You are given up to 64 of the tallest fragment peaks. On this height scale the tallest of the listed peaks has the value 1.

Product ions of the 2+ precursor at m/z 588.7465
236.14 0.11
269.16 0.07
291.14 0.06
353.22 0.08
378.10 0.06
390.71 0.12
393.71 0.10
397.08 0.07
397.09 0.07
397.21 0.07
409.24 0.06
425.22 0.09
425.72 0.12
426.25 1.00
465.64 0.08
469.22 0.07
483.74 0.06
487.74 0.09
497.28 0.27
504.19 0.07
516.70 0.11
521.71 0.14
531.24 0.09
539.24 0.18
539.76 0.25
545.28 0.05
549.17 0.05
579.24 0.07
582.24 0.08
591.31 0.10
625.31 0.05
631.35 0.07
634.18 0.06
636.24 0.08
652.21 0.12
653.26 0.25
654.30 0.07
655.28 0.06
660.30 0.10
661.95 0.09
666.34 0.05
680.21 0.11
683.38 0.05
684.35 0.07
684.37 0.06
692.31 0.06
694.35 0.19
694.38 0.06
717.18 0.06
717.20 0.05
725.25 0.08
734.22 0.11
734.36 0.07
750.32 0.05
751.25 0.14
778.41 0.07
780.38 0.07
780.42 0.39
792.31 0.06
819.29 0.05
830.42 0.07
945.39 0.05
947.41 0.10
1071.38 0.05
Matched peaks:
y4	426.25
y7	780.42
y5	497.28
b6-H3PO4	653.26
precursor-H3PO4++	539.76
b6	751.25
y7++	390.71
a5	652.21
b5	680.21
b6-NH3	734.22
y8	947.41
y8-H3PO4++	425.22
b5-H3PO4	582.24
b3	397.08
b7-H3PO4	750.32
y6-NH3	666.34
ID: NDS[Phospho]PWAPPGR
Confidence: confident
Modifications: phosphorylation on S3
Formula: C48H70N15O18P
Mass error: +2.0 ppm
Source protein: Zinc finger protein 217 (ZNF217, O75362)
Species: Homo sapiens
Observed mass: 1175.478 Da
Stretches of unproven order: N1-D2, P4-W5, P7-R10

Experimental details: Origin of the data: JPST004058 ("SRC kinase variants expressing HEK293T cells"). The sample was obtained from Homo sapiens. Sample conditions: strain: HEK293T; material: cell lysate; extract: TiO2 phosphopeptide enrichment; genotype: GFP only (control). Digest: trypsin.